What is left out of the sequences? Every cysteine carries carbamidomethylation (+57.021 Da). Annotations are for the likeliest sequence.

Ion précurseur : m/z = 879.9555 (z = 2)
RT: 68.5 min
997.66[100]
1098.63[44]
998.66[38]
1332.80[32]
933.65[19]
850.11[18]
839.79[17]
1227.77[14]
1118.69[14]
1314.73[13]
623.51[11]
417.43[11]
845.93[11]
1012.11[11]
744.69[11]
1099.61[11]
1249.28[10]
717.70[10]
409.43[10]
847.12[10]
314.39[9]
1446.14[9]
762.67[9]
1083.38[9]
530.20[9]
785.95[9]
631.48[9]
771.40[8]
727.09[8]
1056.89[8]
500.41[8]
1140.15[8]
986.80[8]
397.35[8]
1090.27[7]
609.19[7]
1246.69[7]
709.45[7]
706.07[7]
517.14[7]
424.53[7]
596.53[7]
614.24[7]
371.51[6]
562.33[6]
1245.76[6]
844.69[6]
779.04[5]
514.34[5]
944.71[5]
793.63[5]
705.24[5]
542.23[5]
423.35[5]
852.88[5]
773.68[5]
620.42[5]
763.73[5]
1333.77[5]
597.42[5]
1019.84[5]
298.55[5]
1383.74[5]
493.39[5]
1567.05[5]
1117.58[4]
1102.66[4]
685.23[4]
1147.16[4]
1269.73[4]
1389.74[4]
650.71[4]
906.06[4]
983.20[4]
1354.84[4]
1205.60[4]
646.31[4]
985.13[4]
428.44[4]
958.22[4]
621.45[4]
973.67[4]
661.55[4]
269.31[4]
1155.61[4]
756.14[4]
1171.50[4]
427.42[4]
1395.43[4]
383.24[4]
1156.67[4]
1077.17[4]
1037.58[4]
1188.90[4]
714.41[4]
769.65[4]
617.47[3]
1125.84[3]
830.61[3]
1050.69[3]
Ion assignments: 314.39 b(3), 409.43 b(4)-H2O, 427.42 b(4), 623.51 y(5), 661.55 b(6), 744.69 b(7)-H2O, 762.67 b(7), 763.73 b(7) 13C, 973.67 b(9), 997.66 y(8), 998.66 y(8) 13C, 1098.63 y(9), 1099.61 y(9) 13C, 1118.69 b(10)-H2O, 1227.77 y(10)-H2O, 1245.76 y(10), 1314.73 y(11)-H2O, 1332.80 y(11), 1333.77 y(11) 13C
Best candidate: SLLLSFTPNYTM(ox)VTR
Confidence in the match: very strong, 99%
Could also be: none
Mass error: -3.3 ppm; Residues whose order the peaks leave open: S1-L3, P8-N9, T11-R15

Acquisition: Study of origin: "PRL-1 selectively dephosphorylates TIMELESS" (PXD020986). Sample organism: Drosophila melanogaster. Sample conditions: strain: S2; material: cells, immunoprecipitated gel band. Proteins were subjected to digestion with trypsin. Tandem mass spectra were obtained on LTQ Orbitrap Elite by means of CID fragmentation. Fragment m/z values are accurate only to about 0.5.